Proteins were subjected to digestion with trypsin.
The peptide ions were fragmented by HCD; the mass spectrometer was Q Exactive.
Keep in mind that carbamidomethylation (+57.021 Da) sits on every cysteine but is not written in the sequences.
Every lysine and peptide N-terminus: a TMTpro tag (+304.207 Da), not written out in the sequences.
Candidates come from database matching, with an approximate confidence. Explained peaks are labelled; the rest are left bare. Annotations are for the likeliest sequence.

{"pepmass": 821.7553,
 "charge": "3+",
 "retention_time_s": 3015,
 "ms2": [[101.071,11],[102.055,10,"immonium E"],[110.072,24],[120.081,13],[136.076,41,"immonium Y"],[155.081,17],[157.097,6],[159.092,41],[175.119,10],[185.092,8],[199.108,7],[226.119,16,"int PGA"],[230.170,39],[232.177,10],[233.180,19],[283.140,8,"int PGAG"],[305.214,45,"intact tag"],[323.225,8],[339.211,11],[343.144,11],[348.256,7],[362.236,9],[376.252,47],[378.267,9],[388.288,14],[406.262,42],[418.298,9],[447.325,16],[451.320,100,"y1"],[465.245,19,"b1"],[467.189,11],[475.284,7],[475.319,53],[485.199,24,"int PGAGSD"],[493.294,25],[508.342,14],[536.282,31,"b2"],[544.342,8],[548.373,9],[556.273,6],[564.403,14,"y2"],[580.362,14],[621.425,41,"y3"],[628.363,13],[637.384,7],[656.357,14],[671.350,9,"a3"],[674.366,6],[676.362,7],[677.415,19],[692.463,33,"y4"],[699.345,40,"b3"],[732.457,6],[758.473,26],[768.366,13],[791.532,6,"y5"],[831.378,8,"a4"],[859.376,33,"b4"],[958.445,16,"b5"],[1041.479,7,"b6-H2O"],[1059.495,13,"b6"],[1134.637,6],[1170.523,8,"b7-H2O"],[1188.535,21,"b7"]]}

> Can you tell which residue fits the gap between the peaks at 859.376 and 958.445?
Between the peaks lies a gap of 99.069, matching valine (V), for which the residue mass is 99.068.

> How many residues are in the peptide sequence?
Length: 18 residues.

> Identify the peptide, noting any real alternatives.
CAYCVTEPGAGSDVAGIK, confident, 99%